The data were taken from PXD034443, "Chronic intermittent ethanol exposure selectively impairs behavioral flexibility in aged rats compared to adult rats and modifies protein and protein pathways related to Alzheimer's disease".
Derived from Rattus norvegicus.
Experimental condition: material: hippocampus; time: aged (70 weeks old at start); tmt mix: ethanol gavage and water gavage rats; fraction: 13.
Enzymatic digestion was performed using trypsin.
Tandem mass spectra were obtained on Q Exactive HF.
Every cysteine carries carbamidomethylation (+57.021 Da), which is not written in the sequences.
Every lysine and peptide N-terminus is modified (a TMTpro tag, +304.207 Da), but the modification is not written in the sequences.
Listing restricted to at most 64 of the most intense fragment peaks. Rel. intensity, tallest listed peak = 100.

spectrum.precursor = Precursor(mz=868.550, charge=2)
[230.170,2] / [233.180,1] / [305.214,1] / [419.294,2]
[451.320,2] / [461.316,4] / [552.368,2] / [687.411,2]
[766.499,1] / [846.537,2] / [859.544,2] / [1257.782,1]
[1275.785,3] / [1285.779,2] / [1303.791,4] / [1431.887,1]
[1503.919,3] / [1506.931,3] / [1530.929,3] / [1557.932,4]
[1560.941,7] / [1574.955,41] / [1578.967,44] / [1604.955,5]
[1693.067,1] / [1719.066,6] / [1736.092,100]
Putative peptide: RPELGITLTK (90%)
PTMs: only the fixed ones; Elemental formula: C66[13C]14H140N16[15N]4O21; Theoretical neutral mass: 1735.0853 Da; Backbone bonds with an ion: 5 of 9; Residues the ladder does not order: P2-E3, L4-I6, T7-L8
Assigned peaks:
tag ion	305.214
y1	451.320
b1	461.316
y2	552.368
b3	687.411
y4	766.499
prec-H2O++	859.544
y9-H2O	1257.782
y9	1275.785
b9	1285.779
prec	1736.092